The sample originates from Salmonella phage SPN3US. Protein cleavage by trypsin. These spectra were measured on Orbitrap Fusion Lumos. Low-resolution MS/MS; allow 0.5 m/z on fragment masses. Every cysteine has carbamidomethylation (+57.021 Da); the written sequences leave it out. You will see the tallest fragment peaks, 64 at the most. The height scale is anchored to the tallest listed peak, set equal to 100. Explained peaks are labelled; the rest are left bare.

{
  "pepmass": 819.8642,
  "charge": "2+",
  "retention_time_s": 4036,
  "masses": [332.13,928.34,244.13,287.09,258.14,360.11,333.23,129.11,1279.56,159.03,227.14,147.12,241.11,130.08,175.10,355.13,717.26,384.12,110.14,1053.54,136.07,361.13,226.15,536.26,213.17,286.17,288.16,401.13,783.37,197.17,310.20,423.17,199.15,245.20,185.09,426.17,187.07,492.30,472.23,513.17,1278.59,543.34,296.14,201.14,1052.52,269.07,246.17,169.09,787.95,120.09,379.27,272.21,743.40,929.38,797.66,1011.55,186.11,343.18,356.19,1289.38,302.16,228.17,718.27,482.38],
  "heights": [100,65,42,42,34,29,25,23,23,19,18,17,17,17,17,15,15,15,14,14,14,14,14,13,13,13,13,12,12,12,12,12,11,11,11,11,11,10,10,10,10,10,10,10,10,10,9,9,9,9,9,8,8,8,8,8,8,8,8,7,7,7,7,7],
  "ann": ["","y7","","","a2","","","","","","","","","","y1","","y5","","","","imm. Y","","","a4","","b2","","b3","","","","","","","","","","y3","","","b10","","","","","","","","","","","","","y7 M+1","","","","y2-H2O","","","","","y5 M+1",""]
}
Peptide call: WVDYM[Oxidation]PNPQMWR
Conf.: 0.99
Modified residues: oxidation on M5
Molecular formula: C75H103N19O19S2
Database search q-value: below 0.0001
Protein: Putative virion structural protein 24 (SPN3US_0255, G5DEZ8)
Protein positions: 62-73
Organism: Salmonella phage
Measured neutral mass: 1637.714 Da
Order not fixed by the main ion series: W1-V2, Y4-M5, P6-N7, P8-Q9